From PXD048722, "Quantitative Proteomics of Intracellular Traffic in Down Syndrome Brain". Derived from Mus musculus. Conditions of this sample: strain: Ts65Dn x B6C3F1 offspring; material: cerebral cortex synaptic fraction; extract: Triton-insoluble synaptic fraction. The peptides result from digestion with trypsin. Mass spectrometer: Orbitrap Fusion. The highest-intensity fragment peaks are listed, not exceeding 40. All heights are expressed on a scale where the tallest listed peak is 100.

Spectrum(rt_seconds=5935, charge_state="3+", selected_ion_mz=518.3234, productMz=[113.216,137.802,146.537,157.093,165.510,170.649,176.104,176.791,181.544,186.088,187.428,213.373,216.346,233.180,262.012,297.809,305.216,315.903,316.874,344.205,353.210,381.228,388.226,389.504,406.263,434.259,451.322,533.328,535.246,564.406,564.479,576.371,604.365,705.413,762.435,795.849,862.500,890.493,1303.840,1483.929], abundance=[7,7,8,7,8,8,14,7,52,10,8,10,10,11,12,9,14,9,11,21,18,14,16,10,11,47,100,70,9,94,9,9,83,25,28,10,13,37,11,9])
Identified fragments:
ion	m/z
y1 +K[+304.2071]	451.32
y2 +L	564.41
b1 +[+304.2071]-E	434.26
b2 +V	533.33
b3 +A	604.37
b4 +T	705.41
b5 +G	762.44
b6 +Q	890.49
a1	406.26
a3	576.37
a6	862.50
int GQ	186.09
cleaved tag	305.22
Matches:
1. [+304.2071]-EVATGQVLK[+304.2071] [near certain]
Theoretical neutral mass: 1551.9481 Da | Error: +0.1 ppm | Backbone bonds with an ion: 8 of 8 | Taxon: Mus musculus | Precursor neutral mass: 1551.948 Da